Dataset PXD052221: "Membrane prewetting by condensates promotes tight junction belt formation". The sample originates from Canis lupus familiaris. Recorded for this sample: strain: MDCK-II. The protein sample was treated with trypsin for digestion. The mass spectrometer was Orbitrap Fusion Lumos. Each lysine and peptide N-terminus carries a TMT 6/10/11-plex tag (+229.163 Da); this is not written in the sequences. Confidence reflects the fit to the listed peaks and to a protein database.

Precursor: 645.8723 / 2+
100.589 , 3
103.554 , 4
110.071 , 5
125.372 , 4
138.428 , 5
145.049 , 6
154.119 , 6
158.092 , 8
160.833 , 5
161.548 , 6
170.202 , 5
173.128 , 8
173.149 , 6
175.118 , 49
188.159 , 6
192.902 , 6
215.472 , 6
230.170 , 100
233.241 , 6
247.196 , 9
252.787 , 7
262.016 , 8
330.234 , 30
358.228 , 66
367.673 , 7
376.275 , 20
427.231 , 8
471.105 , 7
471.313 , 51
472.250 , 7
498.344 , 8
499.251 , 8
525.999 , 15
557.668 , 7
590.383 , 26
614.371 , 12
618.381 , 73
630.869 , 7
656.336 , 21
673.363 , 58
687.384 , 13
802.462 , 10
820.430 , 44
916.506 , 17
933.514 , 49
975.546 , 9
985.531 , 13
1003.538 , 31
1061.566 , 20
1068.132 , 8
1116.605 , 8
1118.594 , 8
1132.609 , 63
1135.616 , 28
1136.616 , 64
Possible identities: {"QLFPSGGSIR": "99%"}
Modifications: only the fixed ones
Theoretical neutral mass: 1289.7295 Da
Cleavages seen: 7 of 9
Protein match: Laminin subunit alpha-5 (LAMA5, A0A8C0Z4K3)
Protein's organism: Canis lupus
Order taken from the database: P4-S5
Fragment matches:
mz,ion
175.12,y1
673.36,y7
820.43,y8
933.51,y9
358.23,b1
471.31,b2
618.38,b3
802.46,b5
916.51,b7
1003.54,b8
158.09,y1-NH3
472.25,y5-NH3
656.34,y7-NH3
985.53,b8-H2O
330.23,a1
590.38,a3
975.55,a8
499.25,internal PSGGSI
230.17,intact tag